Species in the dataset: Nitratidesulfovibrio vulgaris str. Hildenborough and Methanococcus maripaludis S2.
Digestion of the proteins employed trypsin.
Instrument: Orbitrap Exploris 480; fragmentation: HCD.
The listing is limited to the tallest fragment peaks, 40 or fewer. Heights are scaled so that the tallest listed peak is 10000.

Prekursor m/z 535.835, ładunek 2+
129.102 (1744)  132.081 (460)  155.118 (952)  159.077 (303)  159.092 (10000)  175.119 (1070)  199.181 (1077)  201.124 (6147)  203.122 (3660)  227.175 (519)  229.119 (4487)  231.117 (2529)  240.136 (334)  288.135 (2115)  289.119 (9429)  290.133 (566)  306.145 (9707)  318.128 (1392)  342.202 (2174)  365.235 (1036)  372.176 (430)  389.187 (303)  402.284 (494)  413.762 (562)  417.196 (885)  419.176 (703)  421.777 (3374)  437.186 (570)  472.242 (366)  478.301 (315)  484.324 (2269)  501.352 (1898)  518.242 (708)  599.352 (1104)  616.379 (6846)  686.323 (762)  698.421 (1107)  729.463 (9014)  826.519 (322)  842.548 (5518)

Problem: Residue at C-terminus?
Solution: R, that is, arginine.

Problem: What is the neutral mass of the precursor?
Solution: 1069.655 Da, the result of (m/z minus 1.00728) times 2.

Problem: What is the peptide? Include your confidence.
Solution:
#1 DIIIDVVKR	99%

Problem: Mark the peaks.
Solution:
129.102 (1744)[unknown]  132.081 (460)[unknown]  155.118 (952)[unknown]  159.077 (303)[unknown]  159.092 (10000)[unknown]  175.119 (1070)[y1]  199.181 (1077)[int II-CO]  201.124 (6147)[a2]  203.122 (3660)[unknown]  227.175 (519)[int II]  229.119 (4487)[b2]  231.117 (2529)[unknown]  240.136 (334)[unknown]  288.135 (2115)[unknown]  289.119 (9429)[unknown]  290.133 (566)[unknown]  306.145 (9707)[unknown]  318.128 (1392)[unknown]  342.202 (2174)[b3]  365.235 (1036)[y6 2+]  372.176 (430)[unknown]  389.187 (303)[unknown]  402.284 (494)[y3]  413.762 (562)[unknown]  417.196 (885)[unknown]  419.176 (703)[unknown]  421.777 (3374)[y7 2+]  437.186 (570)[unknown]  472.242 (366)[unknown]  478.301 (315)[unknown]  484.324 (2269)[y4-NH3]  501.352 (1898)[y4]  518.242 (708)[unknown]  599.352 (1104)[y5-NH3]  616.379 (6846)[y5]  686.323 (762)[unknown]  698.421 (1107)[unknown]  729.463 (9014)[y6]  826.519 (322)[unknown]  842.548 (5518)[y7]

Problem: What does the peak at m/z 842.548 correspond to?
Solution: m/z 842.548 is due to y7, that is, the last 7 residues (IIDVVKR), charge 1+.

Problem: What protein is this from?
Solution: Imidazole glycerol phosphate synthase subunit HisF (hisF, P62454, Methanococcus maripaludis), residues 60 to 68.